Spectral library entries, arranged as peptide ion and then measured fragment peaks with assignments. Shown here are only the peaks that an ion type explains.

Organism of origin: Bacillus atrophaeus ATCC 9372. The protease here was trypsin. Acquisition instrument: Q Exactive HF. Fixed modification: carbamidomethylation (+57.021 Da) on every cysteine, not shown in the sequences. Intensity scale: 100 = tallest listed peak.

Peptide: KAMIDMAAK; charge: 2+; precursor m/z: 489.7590
> (850.414 m/z, 10) "y8"
> (779.375 m/z, 11) "y7"
> (648.339 m/z, 12) "y6"
> (420.224 m/z, 7) "y4"
> (218.150 m/z, 11) "y2"
> (201.124 m/z, 8) "y2-NH3"
> (200.140 m/z, 7) "b2"
> (183.112 m/z, 12) "b2-NH3"
> (147.112 m/z, 45) "y1"
> (130.087 m/z, 26) "y1-NH3"
> (129.102 m/z, 100) "y1-H2O"
> (101.108 m/z, 10) "a1"
> (86.097 m/z, 58) "imm(L/I)"
> (84.081 m/z, 93) "imm(K-NH3)"
Posterior probability: 0.99

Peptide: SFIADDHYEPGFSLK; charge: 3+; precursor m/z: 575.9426
> (1214.511 m/z, 3) "b11-H2O"
> (940.472 m/z, 13) "y8"
> (777.416 m/z, 6) "y7"
> (759.403 m/z, 4) "y7-H2O"
> (746.359 m/z, 24) "y13^2"
> (737.856 m/z, 3) "y13-H2O^2 13C"
> (737.353 m/z, 3) "y13-H2O^2"
> (689.817 m/z, 28) "y12^2"
> (680.815 m/z, 5) "y12-H2O^2"
> (654.302 m/z, 6) "y11^2"
> (648.370 m/z, 30) "y6"
> (596.783 m/z, 8) "y10^2"
> (551.318 m/z, 3) "y5"
> (539.270 m/z, 8) "y9^2"
> (439.153 m/z, 5) "internal ADDH"
> (347.228 m/z, 7) "y3"
> (260.196 m/z, 4) "y2"
> (253.092 m/z, 4) "internal DH"
> (235.107 m/z, 24) "b2"
> (207.112 m/z, 100) "a2"
> (147.112 m/z, 12) "y1"
> (130.086 m/z, 6) "y1-NH3"
> (129.102 m/z, 6) "y1-H2O"
> (120.081 m/z, 21) "imm(F)"
Posterior probability: 0.99

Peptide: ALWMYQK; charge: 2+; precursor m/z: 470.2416
> (755.351 m/z, 10) "y5"
> (569.273 m/z, 11) "y4"
> (438.234 m/z, 17) "y3"
> (369.667 m/z, 8) "y5-NH3^2"
> (318.126 m/z, 5) "internal WM"
> (292.128 m/z, 5) "internal YQ"
> (290.131 m/z, 5) "internal WM-CO"
> (275.171 m/z, 5) "y2"
> (258.144 m/z, 7) "y2-NH3"
> (257.160 m/z, 4) "y2-H2O"
> (185.129 m/z, 8) "b2"
> (159.091 m/z, 24) "imm(W)"
> (157.133 m/z, 43) "a2"
> (147.112 m/z, 6) "y1"
> (136.075 m/z, 7) "imm(Y)"
> (130.086 m/z, 3) "y1-NH3"
> (129.102 m/z, 13) "y1-H2O"
> (86.097 m/z, 100) "imm(L/I)"
> (84.081 m/z, 9) "imm(K-NH3)"
> (84.045 m/z, 4) "imm(Q-NH3)"
Posterior probability: 0.99

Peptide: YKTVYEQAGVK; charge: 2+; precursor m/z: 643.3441
> (994.522 m/z, 65) "y9"
> (893.467 m/z, 21) "y8"
> (794.405 m/z, 24) "y7"
> (634.333 m/z, 8) "p-H2O^2"
> (292.166 m/z, 27) "b2"
> (147.113 m/z, 9) "y1"
> (136.076 m/z, 11) "imm(Y)"
> (129.102 m/z, 100) "y1-H2O"
Posterior probability: 0.99

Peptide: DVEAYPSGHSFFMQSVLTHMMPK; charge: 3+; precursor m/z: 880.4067
> (1302.643 m/z, 15) "y11"
> (1171.599 m/z, 14) "y10"
> (1113.020 m/z, 9) "y19^2"
> (1043.540 m/z, 20) "y9"
> (1031.489 m/z, 56) "y18^2"
> (1022.473 m/z, 10) "y18-H2O^2"
> (956.492 m/z, 11) "y8"
> (857.434 m/z, 20) "y7"
> (744.351 m/z, 20) "y6"
> (643.301 m/z, 15) "y5"
> (506.245 m/z, 8) "y4"
> (415.182 m/z, 60) "b4"
> (379.171 m/z, 10) "internal PSGH"
> (375.206 m/z, 13) "y3"
> (344.144 m/z, 69) "b3"
> (244.165 m/z, 40) "y2"
> (215.102 m/z, 65) "b2"
> (201.087 m/z, 11) "internal EA"
> (187.107 m/z, 100) "a2"
Posterior probability: 0.99